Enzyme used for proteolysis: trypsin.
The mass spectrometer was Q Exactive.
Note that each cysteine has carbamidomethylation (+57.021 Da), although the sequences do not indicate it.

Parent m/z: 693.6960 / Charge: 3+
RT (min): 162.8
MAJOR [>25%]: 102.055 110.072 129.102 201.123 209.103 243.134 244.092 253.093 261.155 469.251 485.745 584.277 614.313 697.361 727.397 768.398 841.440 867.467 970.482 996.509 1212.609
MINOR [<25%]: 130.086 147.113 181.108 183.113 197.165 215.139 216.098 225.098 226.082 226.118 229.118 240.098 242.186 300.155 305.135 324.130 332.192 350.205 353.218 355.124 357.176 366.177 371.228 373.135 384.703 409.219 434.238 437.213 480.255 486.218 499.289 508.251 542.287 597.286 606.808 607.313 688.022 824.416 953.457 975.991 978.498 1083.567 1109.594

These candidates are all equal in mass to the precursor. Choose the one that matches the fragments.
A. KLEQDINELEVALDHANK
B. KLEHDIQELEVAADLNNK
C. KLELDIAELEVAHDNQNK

Chosen: A (KLEQDINELEVALDHANK). Tally of matched b and y ions: 25 for A, 5 for B and 5 for C.

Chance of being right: 99%
Peaks accounted for: imm. E at 102.055; imm. H at 110.072; y1-H2O at 129.102; y1-NH3 at 130.086; y1 at 147.113; int. HA-CO at 181.108; int. DI-CO at 201.123; int. HA at 209.103; int. LE-CO at 215.139; int. QD-CO at 216.098; int. DH-CO at 225.098; int. DI at 229.118; b2 at 242.186; int. LE at 243.134; int. QD at 244.092; int. DH at 253.093; y2 at 261.155; int. EVA at 300.155; int. DHA at 324.130; y3 at 332.192; b3-H2O at 353.218; int. EQD-H2O at 355.124; int. QDI at 357.176; int. LDH at 366.177; b3 at 371.228; int. EQD at 373.135; y7++ at 384.703; y8++ at 434.238; int. ALDH at 437.213; y4 at 469.251; b8++ at 485.745; int. LEQD at 486.218; b4 at 499.289; b9++ at 542.287; y5 at 584.277; b5-NH3 at 597.286; b10++ at 606.808; b10++ 13C at 607.313; b5 at 614.313; prec-NH3+++ at 688.022; y6 at 697.361; b6 at 727.397; y7 at 768.398; b7-NH3 at 824.416; b7 at 841.440; y8 at 867.467; b8-NH3 at 953.457; b8 at 970.482; y17++ at 975.991; y9-H2O at 978.498; y9 at 996.509; b9 at 1083.567; y10 at 1109.594; b10 at 1212.609